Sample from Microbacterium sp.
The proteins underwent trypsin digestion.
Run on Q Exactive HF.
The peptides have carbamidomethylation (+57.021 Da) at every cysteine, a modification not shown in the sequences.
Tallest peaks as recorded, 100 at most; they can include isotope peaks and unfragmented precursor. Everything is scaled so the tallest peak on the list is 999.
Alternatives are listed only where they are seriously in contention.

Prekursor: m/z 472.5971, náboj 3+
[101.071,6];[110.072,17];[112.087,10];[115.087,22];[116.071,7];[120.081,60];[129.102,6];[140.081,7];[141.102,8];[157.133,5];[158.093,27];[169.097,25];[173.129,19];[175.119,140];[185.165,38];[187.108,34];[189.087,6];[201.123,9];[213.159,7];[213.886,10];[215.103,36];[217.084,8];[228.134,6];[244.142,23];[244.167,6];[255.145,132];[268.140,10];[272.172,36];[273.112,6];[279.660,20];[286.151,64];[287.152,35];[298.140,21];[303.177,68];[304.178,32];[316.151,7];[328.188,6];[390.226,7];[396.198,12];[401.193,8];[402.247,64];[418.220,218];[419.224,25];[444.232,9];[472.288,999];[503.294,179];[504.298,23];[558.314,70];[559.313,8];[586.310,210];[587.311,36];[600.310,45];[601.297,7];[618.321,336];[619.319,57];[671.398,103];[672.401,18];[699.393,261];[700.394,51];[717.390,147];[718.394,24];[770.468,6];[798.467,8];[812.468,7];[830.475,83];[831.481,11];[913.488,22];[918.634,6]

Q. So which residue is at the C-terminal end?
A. R (arginine).

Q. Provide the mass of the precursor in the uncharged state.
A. 1414.769 Da, which is the difference m/z − 1.00728 multiplied by 3.

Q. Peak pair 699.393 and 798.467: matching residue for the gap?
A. Observed difference: 99.074. Matching residue: valine (V). Residue mass: 99.068.

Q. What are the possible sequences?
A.
* FRNPALVDTVQR [0.99]

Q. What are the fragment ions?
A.
| m/z | ion |
|---|---|
| 618.321 | y5+ |
| 699.393 | b6+ |
| 418.220 | b3+ |
| 586.310 | b5+ |
| 503.294 | y4+ |
| 717.390 | y6+ |
| 175.119 | y1+ |
| 671.398 | a6+ |
| 830.475 | y7+ |
| 558.314 | a5+ |
| 303.177 | y2+ |
| 402.247 | y3+ |
| 286.151 | y2-NH3+ |
| 120.081 | imm. F |
| 619.319 | y5+ iso1 |
| 700.394 | b6+ iso1 |
| 600.310 | y5-H2O+ |
| 185.165 | internal LV-CO |
| 587.311 | b5+ iso1 |
| 215.103 | internal VD |
| 187.108 | internal VD-CO |
| 304.178 | y2+ iso1 |
| 158.093 | y1-NH3+ |
| 169.097 | internal PA |
| 419.224 | b3+ iso1 |
| 718.394 | y6+ iso1 |
| 504.298 | y4+ iso1 |
| 913.488 | b8+ |
| 298.140 | internal VDT-H2O |
| 173.129 | internal TV-CO |
| 672.401 | a6+ iso1 |
| 831.481 | y7+ iso1 |
| 112.087 | imm. R-NH3 |
| 201.123 | internal TV |
| 217.084 | internal DT |
| 141.102 | internal PA-CO |
| 401.193 | b3-NH3+ |
| 559.313 | a5+ iso1 |
| 798.467 | b7+ |
| 812.468 | y7-H2O+ |
| 316.151 | internal VDT |
| 390.226 | a3+ |
| 601.297 | y5-NH3+ |
| 213.159 | internal LV |
| 770.468 | a7+ |
| 328.188 | internal LVD |
| 189.087 | internal DT-CO |
| 101.071 | imm. Q |
| 228.134 | internal VQ |

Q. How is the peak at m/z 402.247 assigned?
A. The peak at m/z 402.247 is y3+: the last 3 residues (VQR), charge 1+.